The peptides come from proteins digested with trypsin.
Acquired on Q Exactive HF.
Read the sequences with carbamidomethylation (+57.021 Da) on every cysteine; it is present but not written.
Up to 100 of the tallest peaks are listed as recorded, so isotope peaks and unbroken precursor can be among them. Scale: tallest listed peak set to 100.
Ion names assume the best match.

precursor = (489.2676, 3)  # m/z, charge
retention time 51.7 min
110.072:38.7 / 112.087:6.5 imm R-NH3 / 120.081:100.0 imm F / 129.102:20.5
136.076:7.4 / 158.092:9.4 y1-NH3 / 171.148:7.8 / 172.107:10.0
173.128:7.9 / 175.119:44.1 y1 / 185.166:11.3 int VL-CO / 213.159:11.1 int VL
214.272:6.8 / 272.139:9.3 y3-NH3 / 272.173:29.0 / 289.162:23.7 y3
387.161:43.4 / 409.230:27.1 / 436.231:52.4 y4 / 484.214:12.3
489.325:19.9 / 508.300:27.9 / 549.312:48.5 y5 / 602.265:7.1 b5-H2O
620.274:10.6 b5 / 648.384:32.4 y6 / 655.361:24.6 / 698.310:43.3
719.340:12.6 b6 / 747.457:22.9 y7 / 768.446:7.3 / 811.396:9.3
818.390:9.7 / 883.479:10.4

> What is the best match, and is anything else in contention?
M[+15.9949]DKQTVVVLFGGR
Confidence in the match: confident
Probably co-isolated: RDDPVDLFVHPR/3 at m/z 489.25, with 272.173 = y2 | 387.161 = b3 | 409.230 = y3 | 484.214 = b4 | 508.300 = y4 | 698.310 = b6 | 811.396 = b7 | 883.479 = y7